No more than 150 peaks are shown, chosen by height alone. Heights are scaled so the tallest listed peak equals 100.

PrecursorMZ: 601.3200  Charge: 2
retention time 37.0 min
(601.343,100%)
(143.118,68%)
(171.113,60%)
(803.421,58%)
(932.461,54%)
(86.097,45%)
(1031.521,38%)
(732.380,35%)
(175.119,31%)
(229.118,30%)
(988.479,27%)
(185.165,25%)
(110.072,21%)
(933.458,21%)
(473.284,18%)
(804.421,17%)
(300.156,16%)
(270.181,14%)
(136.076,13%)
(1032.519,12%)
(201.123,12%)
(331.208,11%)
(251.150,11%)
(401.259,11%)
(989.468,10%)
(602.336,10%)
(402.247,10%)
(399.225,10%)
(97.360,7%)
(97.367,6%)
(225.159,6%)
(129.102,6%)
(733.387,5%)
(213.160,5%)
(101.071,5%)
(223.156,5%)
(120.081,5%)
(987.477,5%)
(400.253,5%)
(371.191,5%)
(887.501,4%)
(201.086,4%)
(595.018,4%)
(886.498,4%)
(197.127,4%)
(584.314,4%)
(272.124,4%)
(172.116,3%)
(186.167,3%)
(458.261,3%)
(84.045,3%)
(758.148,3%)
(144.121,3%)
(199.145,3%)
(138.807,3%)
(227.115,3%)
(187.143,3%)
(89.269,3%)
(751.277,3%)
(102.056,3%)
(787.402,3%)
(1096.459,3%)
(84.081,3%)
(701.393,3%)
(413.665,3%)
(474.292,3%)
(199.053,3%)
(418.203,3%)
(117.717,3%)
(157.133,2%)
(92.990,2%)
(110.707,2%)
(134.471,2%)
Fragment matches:
mz,ion
175.119,y1 +R
331.208,y3 +GV
402.247,y4 +A
473.284,y5 +A
732.380,y7 +MQ
803.421,y8 +A
932.461,y9 +E
1031.521,y10 +V
171.113,b2 +AV
270.181,b3 +V
399.225,b4 +E
584.314,y6-NH3
143.118,a2
199.145,int VV
201.086,int EA
201.123,int VE-CO
229.118,int VE
300.156,int VEA
84.045,Imm-E-H2O
101.071,Imm-Q
102.056,Imm-E
144.121,a2 13C
172.116,b2 13C
474.292,y5 13C
733.387,y7 13C
804.421,y8 13C
933.458,y9 13C
1032.519,y10 13C
Ranking:
1) AVVEAMQAAGVR [99%]
PTMs: none
Molecular formula: C50H88N16O16S
Precursor mass error: -2.5 ppm
Backbone bonds with an ion: 8 of 11
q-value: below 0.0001
Species: Paracoccus denitrificans
Residues whose order the peaks leave open: A1-V2, M6-Q7, G10-V11

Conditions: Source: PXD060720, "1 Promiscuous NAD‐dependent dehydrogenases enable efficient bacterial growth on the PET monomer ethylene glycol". Source organism: Paracoccus denitrificans SD1. The proteins underwent trypsin digestion. Spectra were acquired by HCD fragmentation; the instrument was Orbitrap Exploris 480.